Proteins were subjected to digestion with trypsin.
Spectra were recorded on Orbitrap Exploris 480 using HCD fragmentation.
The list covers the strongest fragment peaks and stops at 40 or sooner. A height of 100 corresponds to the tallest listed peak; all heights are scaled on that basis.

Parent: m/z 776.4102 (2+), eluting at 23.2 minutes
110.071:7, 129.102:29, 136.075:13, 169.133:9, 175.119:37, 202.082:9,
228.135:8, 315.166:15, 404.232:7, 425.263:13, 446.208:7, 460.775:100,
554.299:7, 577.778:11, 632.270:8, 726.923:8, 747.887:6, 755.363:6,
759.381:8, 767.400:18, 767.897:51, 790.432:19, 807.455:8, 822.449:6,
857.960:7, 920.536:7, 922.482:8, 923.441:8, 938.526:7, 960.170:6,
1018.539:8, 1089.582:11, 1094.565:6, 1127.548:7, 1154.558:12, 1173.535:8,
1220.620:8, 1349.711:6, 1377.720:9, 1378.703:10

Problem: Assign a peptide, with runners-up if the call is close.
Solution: NSLMADIPREHIR (0.99)

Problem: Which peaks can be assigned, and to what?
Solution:
110.071: imm. H
175.119: y1
202.082: b2
315.166: b3
404.232: y6++
425.263: y3
446.208: b4
460.775: y7++
554.299: y4
632.270: b6
767.400: parent-H2O++
767.897: parent-NH3++
790.432: y6-NH3
807.455: y6
920.536: y7
1018.539: y8-NH3
1089.582: y9-NH3
1127.548: b10
1220.620: y10-NH3

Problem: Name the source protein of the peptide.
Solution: Bifunctional chorismate mutase/prephenate dehydratase (Amuc_0009, B2UL67), residues 197 to 209.

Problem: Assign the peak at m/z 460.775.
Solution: For m/z 460.775, the assignment is y7++: the last 7 residues (IPREHIR), charge 2+.

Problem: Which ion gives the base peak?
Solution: m/z: 460.775 | Ion: y7++ | Description: the last 7 residues (IPREHIR), charge 2+